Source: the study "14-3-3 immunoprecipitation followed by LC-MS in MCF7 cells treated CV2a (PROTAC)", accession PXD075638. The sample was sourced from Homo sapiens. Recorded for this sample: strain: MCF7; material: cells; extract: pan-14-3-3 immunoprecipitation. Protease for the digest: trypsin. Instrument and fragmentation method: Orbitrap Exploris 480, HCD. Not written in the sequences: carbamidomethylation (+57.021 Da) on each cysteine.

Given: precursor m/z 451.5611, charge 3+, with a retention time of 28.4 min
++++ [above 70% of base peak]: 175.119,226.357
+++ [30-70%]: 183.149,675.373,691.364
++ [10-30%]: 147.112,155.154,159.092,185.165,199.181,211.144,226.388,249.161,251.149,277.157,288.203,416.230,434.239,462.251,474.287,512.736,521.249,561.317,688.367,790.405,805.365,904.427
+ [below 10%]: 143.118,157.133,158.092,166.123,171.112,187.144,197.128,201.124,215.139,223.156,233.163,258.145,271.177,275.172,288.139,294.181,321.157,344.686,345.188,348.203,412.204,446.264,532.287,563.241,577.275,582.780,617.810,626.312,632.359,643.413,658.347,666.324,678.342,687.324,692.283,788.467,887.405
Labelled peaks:
y1: 175.12
y2: 288.20
y3: 474.29
y4: 561.32
y7: 904.43
y8++: 521.25
y10++: 626.31
y1-NH3: 158.09
y2-NH3: 271.18
y7-NH3: 887.41
y8-NH3++: 512.74
y10-NH3++: 617.81
b3-H2O: 294.18
a2: 171.11
int(PLH): 348.20
int(PLHND): 577.28
immonium W: 159.09
Top candidate: TPLHNDNSWIR (0.99)
Chemical formula: C59H89N19O18
Precursor error: -1.3 ppm
Intensity explained: 32%
Protein: LIM domain only protein 7 (LMO7, Q8WWI1)
Location: 1478-1488
Protein's organism: Homo sapiens
Precursor neutral mass: 1351.661 Da
Order not fixed by the main ion series: P2-L3, N5-N7